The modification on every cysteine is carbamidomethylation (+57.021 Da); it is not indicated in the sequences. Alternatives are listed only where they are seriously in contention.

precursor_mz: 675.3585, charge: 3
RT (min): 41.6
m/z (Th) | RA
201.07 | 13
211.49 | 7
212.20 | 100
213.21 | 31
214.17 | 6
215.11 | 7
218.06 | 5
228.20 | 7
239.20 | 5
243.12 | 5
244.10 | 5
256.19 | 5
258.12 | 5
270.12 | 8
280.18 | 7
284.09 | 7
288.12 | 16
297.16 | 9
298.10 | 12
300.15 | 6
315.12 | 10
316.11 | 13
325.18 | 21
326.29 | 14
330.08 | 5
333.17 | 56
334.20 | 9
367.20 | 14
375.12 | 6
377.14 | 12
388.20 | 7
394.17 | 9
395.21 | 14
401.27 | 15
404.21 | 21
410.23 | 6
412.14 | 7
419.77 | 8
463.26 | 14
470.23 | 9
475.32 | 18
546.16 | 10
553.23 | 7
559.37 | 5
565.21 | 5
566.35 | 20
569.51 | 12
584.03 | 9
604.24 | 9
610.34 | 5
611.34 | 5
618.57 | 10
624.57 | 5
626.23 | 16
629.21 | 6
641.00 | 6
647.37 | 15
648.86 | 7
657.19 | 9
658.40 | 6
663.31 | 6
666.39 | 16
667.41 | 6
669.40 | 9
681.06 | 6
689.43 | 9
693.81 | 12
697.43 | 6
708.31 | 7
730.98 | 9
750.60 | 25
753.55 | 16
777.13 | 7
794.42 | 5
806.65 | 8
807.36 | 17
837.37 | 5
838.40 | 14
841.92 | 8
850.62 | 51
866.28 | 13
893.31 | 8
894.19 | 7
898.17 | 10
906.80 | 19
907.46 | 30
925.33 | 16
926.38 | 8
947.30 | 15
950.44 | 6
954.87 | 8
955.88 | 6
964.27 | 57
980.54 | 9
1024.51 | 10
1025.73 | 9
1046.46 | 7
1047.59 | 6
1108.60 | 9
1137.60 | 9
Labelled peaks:
333.17,y_2 +WK
404.21,y_3 +A
475.32,y_4 +A
546.16,y_5 +A
647.37,y_6 +T
693.81,y_13^2
750.60,y_14^2 +I
850.62,y_16^2 +SL
907.46,y_17^2 +L
964.27,y_18^2 +N
212.20,b_2 +PN
325.18,b_3 +L
412.14,b_4 +S
794.42,b_7 +LIR
689.43,b_13^2
315.12,y_2-H2O
316.11,y_2-NH3
394.17,b_4-H2O
395.21,b_4-NH3
730.98,b_14-H2O^2
297.16,a_3
610.34,a_6
669.40,p-H2O^3
Proposed peptide: PNLSLIRPADGNETAAAWK (99%)
Modified residues: none
Matched intensity: 42%
Bonds covered: 12 of 18
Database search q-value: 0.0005
Protein match: Transketolase (tkt, P45694)
Location: 486-504
Species: Bacillus subtilis

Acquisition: Material from Bacillus subtilis subsp. subtilis NCIB 3610 = ATCC 6051 = DSM 10 was analysed. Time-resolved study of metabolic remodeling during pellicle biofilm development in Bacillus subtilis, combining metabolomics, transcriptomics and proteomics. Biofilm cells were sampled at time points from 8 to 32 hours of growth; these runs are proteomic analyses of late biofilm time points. Sample conditions: strain: NCIB 3610; material: pellicle biofilm cells; time: 32 h. Digestion protease: trypsin. Spectra were acquired by HCD fragmentation. The fragment scans are low resolution (about ±0.5 m/z).